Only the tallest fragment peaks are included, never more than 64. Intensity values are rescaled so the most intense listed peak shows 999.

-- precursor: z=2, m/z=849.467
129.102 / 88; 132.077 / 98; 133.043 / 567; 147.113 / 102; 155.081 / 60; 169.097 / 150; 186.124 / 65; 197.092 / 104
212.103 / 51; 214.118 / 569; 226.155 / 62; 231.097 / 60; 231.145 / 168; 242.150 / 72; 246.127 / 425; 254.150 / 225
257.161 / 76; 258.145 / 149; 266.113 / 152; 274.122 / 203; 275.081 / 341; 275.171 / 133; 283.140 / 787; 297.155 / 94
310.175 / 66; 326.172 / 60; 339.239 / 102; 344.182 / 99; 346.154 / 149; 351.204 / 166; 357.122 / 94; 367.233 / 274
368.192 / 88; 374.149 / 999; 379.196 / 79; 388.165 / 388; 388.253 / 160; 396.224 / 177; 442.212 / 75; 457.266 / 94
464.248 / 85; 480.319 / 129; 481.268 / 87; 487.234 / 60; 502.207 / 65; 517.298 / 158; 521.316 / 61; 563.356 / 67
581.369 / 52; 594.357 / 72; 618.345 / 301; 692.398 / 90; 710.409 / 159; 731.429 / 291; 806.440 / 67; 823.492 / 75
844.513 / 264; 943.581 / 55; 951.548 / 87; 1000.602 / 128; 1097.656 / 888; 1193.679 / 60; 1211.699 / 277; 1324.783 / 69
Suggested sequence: VNC[Carbamidomethyl]INPGVILTELQK [0.99]
Modified residues: carbamidomethylation on C3
Formula: C74H128N20O23S
Explained intensity: 74%
Cleavages seen: 13 of 14
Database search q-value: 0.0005
Measured neutral mass: 1696.919 Da
Order not shown by the fragments: V1-N2
Annotation:
  147.11 y1 +K
  275.17 y2 +Q
  388.25 y3 +L
  517.30 y4 +E
  618.35 y5 +T
  731.43 y6 +L
  844.51 y7 +I
  943.58 y8 +V
  1000.60 y9 +G
  1097.66 y10 +P
  1211.70 y11 +N
  1324.78 y12 +I
  214.12 b2 +VN
  374.15 b3 +C[Carbamidomethyl]
  487.23 b4 +I
  129.10 y1-18
  257.16 y2-18
  258.15 y2-17
  1193.68 y11-18
  197.09 b2-17
  357.12 b3-17
  186.12 a2
  346.15 a3
  155.08 PG internal
  212.10 NP internal
  231.10 TE internal
  242.15 LQ internal
  246.13 C[Carbamidomethyl]I-28 internal
  254.15 PGV internal
  274.12 C[Carbamidomethyl]I internal
  275.08 NC[Carbamidomethyl] internal
  326.17 LTE-18 internal
  344.18 LTE internal
  367.23 PGVI internal
  368.19 NPGV internal
  388.17 NC[Carbamidomethyl]I internal
  457.27 ILTE internal
  480.32 PGVIL internal
  502.21 NC[Carbamidomethyl]IN internal
  581.37 PGVILT internal
  133.04 Imm-C(cam)

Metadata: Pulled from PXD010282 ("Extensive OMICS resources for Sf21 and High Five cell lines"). Species listed for the study: Spodoptera frugiperda and Trichoplusia ni. Sample details: strain: Sf21; material: cells; extract: tryptic peptides, high pH reversed-phase prefractionated; method: MaxQuant Andromeda peak list, HCD FTMS. The proteins were cleaved with trypsin. Fragments with a clear isotope pattern were recalculated as singly charged ions.